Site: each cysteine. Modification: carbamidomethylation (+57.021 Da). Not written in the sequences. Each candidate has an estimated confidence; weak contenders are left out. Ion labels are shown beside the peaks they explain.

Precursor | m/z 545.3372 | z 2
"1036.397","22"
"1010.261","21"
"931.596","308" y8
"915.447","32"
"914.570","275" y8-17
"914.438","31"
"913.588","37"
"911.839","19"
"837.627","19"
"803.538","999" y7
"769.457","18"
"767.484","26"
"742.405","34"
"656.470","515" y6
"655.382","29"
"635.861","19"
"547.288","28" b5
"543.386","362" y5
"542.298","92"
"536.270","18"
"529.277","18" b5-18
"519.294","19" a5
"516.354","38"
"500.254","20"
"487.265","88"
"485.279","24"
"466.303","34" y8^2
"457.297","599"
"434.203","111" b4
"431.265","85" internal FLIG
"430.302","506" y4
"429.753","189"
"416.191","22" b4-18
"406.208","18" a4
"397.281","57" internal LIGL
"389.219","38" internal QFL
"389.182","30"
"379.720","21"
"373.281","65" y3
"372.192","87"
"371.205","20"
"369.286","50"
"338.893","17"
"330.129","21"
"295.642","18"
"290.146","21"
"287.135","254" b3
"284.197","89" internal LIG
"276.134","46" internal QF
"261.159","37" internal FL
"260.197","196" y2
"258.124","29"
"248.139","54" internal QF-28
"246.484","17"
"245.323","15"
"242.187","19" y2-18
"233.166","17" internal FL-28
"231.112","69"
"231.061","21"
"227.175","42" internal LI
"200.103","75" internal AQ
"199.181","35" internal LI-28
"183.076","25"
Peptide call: SAQFLIGLLK [0.99]
Mods: none
Formula: C52H88N12O13
Precursor error: +0.4 ppm
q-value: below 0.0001
Source protein: Large ribosomal subunit protein uL22 (CTHT_0067970, G0SGY1)
Precursor neutral mass: 1088.660 Da
Order not fixed by the main ion series: S1-A2, L9-K10

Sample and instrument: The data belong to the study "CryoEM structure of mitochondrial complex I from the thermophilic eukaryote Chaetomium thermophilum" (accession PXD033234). The sample material stems from Thermochaetoides thermophila. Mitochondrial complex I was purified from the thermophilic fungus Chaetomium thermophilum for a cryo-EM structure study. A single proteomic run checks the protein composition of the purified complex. Sample details: material: purified mitochondrial complex I. For digestion, trypsin was used. These are HCD spectra acquired on Orbitrap Fusion Lumos.